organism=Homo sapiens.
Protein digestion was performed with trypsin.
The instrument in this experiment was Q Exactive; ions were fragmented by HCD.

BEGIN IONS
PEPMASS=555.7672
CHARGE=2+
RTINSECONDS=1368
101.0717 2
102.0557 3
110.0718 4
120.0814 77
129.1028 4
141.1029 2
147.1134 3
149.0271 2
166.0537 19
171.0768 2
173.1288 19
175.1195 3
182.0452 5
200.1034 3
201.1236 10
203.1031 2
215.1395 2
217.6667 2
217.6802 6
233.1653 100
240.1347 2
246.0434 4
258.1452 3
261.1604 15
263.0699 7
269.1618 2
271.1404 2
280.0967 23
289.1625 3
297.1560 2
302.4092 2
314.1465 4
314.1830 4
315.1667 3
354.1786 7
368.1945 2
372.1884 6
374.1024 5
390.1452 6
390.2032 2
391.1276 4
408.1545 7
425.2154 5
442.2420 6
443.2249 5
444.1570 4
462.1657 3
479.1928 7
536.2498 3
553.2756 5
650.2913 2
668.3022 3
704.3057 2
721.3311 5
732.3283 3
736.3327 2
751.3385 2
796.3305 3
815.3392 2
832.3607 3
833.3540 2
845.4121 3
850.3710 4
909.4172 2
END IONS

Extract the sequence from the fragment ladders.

From precursor m/z 555.7672 and charge 2+, the neutral mass comes to 1109.520 Da.

y series | from C-terminus | start H2O + H+ (19.018):
y1 166.0537: +147.0359 = M(+15.99)
y2 280.0967: +114.0430 = N
y3 408.1545: +128.0578 = Q
y4 479.1928: +71.0383 = A
y? 721.3311: +242.1383 = a gap that fits E + L/I, or K + N (order open)
y? 850.3710: +129.0399 = E
Final y -> MH+: 260.16 = a gap that fits F + L/I (order open)

Reading the b ions from the N-terminus, with a proton (1.007) as the start:
b2 261.1604: +260.1531 = a gap that fits F + L/I (order open)
b3 390.2032: +129.0428 = E

Combined: (260.1531 Da)E(242.1383 Da)AQNM[Oxidation]. These steps give only the mass of each gap.

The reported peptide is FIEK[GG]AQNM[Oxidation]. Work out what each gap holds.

260.1531 Da is FI, whose residues add up to 260.152.
242.1383 Da is K[GG], whose residues add up to 242.138.
Peptide mass: 1109.518 Da (calculated).

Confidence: near certain, 99%
Peak labels:
ion	m/z
immonium Q	101.0717
immonium E	102.0557
immonium F	120.0814
y1	166.0537
int(AQ)	200.1034
a2	233.1653
b2	261.1604
y2-NH3	263.0699
y2	280.0967
int(AQN)	314.1465
int(K[GG]A)	314.1830
b3-H2O	372.1884
y3-H2O	390.1452
b3	390.2032
y3-NH3	391.1276
y3	408.1545
int(EK[GG]A-H2O)	425.2154
int(K[GG]AQ)	442.2420
int(EK[GG]A)	443.2249
y4-NH3	462.1657
y4	479.1928
y5-NH3	704.3057
y5	721.3311
y6-H2O	832.3607
y6-NH3	833.3540
y6	850.3710